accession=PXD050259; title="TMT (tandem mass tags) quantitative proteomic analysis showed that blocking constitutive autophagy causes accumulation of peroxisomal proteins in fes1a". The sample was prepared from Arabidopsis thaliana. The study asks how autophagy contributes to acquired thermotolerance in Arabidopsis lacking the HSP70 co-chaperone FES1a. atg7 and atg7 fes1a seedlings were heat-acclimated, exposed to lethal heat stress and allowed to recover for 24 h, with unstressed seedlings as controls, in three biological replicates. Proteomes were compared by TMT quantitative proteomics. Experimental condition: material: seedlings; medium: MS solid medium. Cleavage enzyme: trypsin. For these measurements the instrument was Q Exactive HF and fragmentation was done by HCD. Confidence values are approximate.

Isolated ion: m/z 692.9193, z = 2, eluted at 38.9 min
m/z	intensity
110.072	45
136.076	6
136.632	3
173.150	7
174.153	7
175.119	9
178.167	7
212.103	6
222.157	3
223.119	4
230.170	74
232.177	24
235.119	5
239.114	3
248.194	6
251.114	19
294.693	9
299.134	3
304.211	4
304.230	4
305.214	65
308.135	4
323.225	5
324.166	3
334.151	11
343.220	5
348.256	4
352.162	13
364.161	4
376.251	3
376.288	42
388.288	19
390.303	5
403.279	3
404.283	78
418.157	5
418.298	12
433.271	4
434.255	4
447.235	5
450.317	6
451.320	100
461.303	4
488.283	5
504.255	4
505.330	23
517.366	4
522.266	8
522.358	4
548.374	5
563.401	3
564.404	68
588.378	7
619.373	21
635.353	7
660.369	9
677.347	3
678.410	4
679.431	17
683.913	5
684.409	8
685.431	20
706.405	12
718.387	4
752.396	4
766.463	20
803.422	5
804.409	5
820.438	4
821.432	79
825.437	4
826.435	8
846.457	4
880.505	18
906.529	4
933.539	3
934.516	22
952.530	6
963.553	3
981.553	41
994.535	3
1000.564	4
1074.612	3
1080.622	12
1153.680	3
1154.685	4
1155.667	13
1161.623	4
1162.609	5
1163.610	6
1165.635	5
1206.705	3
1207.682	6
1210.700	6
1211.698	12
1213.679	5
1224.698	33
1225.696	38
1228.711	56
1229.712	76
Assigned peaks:
451.320	y1
564.404	y2
679.431	y3
766.463	y4
880.505	y5
981.553	y6
404.283	b1
505.330	b2
619.373	b3
706.405	b4
821.432	b5
934.516	b6
803.422	b5-H2O
804.409	b5-NH3
376.288	a1
678.410	a4
683.913	precursor-H2O(2+)
684.409	precursor-NH3(2+)
418.157	int(TNSD)
305.214	tag ion
Leading candidate: [TMTpro]-VTNSDLK[TMTpro]
Certainty: 99%
Formula: C48[13C]14H107N11[15N]4O19 | Theoretical neutral mass: 1383.8219 Da | Error: +1.6 ppm | Residues the ladder does not order: none